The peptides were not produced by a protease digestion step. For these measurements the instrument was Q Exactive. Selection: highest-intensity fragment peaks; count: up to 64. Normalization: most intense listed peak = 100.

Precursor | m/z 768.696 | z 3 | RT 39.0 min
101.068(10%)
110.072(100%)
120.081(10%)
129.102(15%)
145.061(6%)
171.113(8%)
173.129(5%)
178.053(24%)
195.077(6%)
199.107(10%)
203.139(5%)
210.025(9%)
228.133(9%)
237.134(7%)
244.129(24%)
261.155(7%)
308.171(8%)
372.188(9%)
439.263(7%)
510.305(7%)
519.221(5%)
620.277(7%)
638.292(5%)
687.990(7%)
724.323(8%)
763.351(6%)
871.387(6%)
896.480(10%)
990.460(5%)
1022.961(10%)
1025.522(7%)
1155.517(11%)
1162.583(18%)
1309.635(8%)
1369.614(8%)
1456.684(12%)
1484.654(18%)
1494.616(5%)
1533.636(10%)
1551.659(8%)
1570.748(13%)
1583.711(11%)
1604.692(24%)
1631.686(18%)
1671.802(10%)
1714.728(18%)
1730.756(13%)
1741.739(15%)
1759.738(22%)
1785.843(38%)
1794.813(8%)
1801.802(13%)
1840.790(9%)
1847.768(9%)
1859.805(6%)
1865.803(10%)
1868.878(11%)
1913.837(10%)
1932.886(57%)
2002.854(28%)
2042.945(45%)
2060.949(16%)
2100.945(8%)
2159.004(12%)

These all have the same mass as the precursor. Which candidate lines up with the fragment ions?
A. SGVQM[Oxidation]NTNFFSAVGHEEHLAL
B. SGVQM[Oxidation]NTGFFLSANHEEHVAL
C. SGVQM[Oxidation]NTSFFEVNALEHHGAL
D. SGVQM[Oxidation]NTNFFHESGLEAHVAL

It's D: SGVQM[Oxidation]NTNFFHESGLEAHVAL. Looking at matched b and y ions, we get 12 for A, 13 for B, 11 for C and 18 for D.

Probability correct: 0.99
Identified fragments: 110.072: H immonium | 120.081: F immonium | 145.061: b2 | 171.113: int(GL) | 203.139: y2 | 228.133: int(VQ) | 237.134: int(HV) | 244.129: b3 | 308.171: int(AHV) | 372.188: b4 | 439.263: y4 | 510.305: y5 | 519.221: b5 | 896.480: y9 | 1025.522: y10 | 1162.583: y11 | 1309.635: y12 | 1570.748: y14 | 1671.802: y15 | 1785.843: y16 | 1801.802: b17-CH4SO | 1847.768: b17-H2O | 1865.803: b17 | 1868.878: y17-CH4SO | 1932.886: y17 | 2002.854: b18 | 2042.945: y18-H2O | 2060.949: y18